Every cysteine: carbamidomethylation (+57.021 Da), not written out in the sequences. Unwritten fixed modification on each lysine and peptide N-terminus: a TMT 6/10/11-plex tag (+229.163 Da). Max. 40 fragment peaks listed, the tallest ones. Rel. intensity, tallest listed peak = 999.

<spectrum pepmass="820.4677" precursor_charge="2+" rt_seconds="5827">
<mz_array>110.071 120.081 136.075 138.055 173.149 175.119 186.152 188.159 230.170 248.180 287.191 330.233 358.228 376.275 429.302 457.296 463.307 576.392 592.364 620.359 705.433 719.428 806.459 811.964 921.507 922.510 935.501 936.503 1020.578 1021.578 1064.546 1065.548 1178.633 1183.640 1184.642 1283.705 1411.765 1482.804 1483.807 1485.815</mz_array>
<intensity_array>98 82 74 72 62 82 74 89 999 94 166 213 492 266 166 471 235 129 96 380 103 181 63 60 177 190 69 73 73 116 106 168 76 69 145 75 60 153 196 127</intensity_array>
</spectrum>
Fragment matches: [(136.075, "Imm-Y"), (230.170, "intact tag"), (287.191, "b(1)"), (330.233, "a(2)"), (358.228, "b(2)"), (376.275, "y(1)"), (429.302, "a(3)"), (457.296, "b(3)"), (463.307, "y(2)"), (576.392, "y(3)"), (592.364, "a(4)"), (620.359, "b(4)"), (705.433, "y(4)"), (719.428, "b(5)"), (806.459, "b(6)"), (921.507, "y(6)"), (922.510, "y(6) 13C"), (935.501, "b(7)"), (936.503, "b(7) 13C"), (1020.578, "y(7)"), (1064.546, "b(8)"), (1183.640, "y(8)")]
Best hit: GAVYVSEELSK
Confidence: 99%
Formula: C68[13C]8H124N14[15N]2O23 | Explained intensity: 72% | Bond coverage: 10 of 10 | Protein: A-kinase anchor protein 12 (Akap12, Q9WTQ5) | Protein positions: 856-866 | Observed mass: 1638.921 Da | Order not shown by the fragments: none

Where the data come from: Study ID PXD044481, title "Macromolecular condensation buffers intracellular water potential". Source species: Mus musculus. Conditions of this sample: material: primary lung fibroblasts; tmt channels: control, hypoosmotic, hyperosmotic, low temperature, high temperature (duplicates) mixed in one run. The protein sample was treated with trypsin for digestion. MS/MS on Q Exactive, fragmentation by HCD.